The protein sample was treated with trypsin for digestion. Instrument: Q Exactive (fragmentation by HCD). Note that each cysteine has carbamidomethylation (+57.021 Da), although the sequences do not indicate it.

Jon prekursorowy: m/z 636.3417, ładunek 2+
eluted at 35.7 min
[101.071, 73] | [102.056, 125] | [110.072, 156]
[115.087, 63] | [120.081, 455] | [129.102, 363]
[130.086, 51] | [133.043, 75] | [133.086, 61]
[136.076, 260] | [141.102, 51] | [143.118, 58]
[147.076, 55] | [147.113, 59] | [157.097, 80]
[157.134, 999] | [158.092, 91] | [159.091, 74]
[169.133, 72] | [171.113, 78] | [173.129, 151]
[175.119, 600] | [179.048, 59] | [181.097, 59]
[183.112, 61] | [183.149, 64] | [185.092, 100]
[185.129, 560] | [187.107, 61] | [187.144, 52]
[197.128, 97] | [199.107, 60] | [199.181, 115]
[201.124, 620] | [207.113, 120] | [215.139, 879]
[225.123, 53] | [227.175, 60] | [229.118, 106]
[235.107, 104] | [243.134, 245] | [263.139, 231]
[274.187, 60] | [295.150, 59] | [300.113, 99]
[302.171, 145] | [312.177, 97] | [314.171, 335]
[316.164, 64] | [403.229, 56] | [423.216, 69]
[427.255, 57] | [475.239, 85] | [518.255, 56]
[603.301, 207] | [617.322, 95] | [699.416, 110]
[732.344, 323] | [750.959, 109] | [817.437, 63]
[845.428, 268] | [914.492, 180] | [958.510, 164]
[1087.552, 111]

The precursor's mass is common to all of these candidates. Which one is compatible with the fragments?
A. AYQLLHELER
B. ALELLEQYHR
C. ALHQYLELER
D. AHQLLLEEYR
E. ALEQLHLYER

B = ALELLEQYHR. In terms of matched b and y ions, the counts are 2 for A, 12 for B, 3 for C, 2 for D and 6 for E.

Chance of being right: 0.99
Assigned peaks:
101.071: imm. Q
102.056: imm. E
110.072: imm. H
136.076: imm. Y
157.134: a2
158.092: y1-NH3
175.119: y1
185.129: b2
199.181: int(LL-CO)
215.139: int(LE-CO)
225.123: int(LE-H2O)
227.175: int(LL)
243.134: int(LE)
295.150: y2-NH3
312.177: y2
314.171: b3
423.216: y6^2
427.255: b4
475.239: y3
603.301: y4
732.344: y5
845.428: y6
958.510: y7
1087.552: y8